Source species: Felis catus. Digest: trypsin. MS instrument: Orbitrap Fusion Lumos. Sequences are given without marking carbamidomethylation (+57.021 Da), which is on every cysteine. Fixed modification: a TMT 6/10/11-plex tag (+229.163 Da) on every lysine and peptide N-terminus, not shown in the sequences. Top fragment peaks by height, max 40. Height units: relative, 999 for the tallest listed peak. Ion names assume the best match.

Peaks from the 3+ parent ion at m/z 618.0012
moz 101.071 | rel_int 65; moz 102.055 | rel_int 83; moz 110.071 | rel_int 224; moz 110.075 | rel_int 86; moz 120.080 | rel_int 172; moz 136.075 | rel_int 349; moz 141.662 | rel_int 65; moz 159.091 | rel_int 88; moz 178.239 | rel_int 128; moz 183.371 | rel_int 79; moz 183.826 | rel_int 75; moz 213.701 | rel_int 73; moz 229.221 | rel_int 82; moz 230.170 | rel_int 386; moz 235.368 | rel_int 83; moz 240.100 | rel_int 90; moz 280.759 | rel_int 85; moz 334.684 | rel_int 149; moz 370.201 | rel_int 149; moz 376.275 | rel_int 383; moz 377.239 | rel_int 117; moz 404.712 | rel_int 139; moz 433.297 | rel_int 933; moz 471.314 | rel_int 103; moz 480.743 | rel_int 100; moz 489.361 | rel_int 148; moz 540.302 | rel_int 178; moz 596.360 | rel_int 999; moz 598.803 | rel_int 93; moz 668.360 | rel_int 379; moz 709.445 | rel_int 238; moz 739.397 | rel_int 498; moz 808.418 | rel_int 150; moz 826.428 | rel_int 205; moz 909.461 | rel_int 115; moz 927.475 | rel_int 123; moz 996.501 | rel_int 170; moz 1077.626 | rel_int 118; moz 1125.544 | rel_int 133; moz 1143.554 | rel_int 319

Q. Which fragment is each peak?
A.
mz,ion
376.275,y1
433.297,y2
596.360,y3
709.445,y4
377.239,b1
540.302,b2
668.360,b3
739.397,b4
826.428,b5
927.475,b6
1143.554,b8
808.418,b5-H2O
909.461,b6-H2O
996.501,b7-H2O
1125.544,b8-H2O
101.071,imm Q
102.055,imm E
120.080,imm F
136.075,imm Y
230.170,cleaved tag

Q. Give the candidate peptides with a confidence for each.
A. FYQASTSELYGK (prob. 0.99)

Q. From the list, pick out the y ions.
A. y1, y2, y3 and y4.